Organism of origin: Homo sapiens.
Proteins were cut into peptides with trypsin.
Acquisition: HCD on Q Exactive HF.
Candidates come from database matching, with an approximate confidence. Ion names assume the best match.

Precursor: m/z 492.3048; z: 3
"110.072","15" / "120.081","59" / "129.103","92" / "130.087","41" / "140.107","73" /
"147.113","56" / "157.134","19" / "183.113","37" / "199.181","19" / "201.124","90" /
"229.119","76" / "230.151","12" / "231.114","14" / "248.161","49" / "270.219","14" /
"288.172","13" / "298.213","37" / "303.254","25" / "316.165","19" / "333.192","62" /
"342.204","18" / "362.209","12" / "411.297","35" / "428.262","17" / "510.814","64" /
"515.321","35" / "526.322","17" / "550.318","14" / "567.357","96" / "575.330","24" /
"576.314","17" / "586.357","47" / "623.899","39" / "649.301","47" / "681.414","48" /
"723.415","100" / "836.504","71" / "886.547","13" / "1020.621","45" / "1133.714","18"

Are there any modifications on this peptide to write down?
Yes. To be listed: propionylation on K5.

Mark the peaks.
110.07 = imm H, 129.10 = y1-H2O, 130.09 = y1-NH3, 147.11 = y1, 201.12 = a2, 229.12 = b2, 230.15 = y2-H2O, 248.16 = y2, 270.22 = int(LK[Propionyl]-CO), 298.21 = int(LK[Propionyl]), 342.20 = b3, 362.21 = y7^2, 411.30 = int(ILK[Propionyl]), 510.81 = y9^2, 515.32 = y5, 526.32 = int(DILK[Propionyl]), 567.36 = y10^2, 586.36 = y6, 623.90 = y11^2, 681.41 = y12^2, 723.42 = y7, 836.50 = y8, 1020.62 = y9, 1133.71 = y10

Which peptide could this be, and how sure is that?
LDILK[Propionyl]IHAGPITK 0.90